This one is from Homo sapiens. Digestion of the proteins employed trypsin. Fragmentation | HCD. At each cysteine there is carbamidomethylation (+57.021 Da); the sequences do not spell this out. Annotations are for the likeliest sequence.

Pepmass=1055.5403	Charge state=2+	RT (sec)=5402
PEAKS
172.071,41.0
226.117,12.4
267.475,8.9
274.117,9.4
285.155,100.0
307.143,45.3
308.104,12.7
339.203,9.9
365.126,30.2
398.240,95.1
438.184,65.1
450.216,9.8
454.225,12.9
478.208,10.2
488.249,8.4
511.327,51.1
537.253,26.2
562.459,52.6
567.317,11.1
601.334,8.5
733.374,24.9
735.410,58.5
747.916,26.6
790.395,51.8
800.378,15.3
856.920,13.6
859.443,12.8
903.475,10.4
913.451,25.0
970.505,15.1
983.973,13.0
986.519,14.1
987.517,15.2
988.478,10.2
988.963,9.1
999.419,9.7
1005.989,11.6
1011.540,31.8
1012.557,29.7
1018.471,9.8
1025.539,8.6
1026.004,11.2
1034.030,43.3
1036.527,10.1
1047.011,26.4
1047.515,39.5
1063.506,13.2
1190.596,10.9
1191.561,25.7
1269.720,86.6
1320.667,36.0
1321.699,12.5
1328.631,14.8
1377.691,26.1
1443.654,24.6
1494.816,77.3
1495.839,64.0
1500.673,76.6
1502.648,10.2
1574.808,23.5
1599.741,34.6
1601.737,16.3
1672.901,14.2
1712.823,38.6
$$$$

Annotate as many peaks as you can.
- 285.155: b2
- 398.240: b3
- 1500.673: y13
- 438.184: y3
- 790.395: y7
- 511.327: b4
- 307.143: y2
- 172.071: b1
- 1047.515: parent-NH3²⁺ isotope
- 1712.823: y15
- 1320.667: b11
- 1599.741: y14
- 1047.011: parent-NH3²⁺
- 537.253: y4
- 1377.691: b12
- 1191.561: y10
- 913.451: y16²⁺
- 733.374: y6
- 1443.654: y12
- 800.378: y14²⁺
- 1328.631: y11
- 1672.901: b15
- 856.920: y15²⁺
- 903.475: y8

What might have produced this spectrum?
(carb)-QLILVGDHCQLGPVVMCK
Certainty: 0.90
Other contenders: n/a

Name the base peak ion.
That peak, m/z 285.155, is b2: the first 2 residues (QL), charge 1+.